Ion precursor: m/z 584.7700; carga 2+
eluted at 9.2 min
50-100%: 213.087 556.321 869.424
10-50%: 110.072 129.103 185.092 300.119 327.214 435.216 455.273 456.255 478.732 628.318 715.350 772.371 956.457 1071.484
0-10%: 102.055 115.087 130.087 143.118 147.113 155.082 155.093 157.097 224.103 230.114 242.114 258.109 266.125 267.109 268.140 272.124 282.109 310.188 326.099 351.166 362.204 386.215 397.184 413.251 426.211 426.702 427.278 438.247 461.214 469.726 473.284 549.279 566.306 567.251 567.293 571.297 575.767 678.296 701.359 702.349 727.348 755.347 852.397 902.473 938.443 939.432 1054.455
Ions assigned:
230.114 y2
386.215 y3
571.297 y5
628.318 y6
715.350 y7
772.371 y8
869.424 y9
435.216 y9++
956.457 y10
478.732 y10++
1071.484 y11
213.087 b2
300.119 b3
939.432 b10
755.347 y8-NH3
852.397 y9-NH3
426.211 y9-H2O++
426.702 y9-NH3++
938.443 y10-H2O
469.726 y10-H2O++
1054.455 y11-NH3
282.109 b3-H2O
461.214 b10-H2O++
185.092 a2
272.124 a3
575.767 parent-H2O++
155.082 internal-PG
224.103 internal-SPG-H2O
242.114 internal-SPG
Top candidate: PDSPGSGNARPN - 0.99
Modified residues: none; Monoisotopic mass: 1167.5269 Da; Protein match: Fibrinogen alpha chain (FGA, P02671); Organism: Homo sapiens

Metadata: Species of origin: Homo sapiens. The sample: material: blood plasma; clinical group: obesity; extract: undepleted plasma digest. The peptide ions were fragmented by HCD.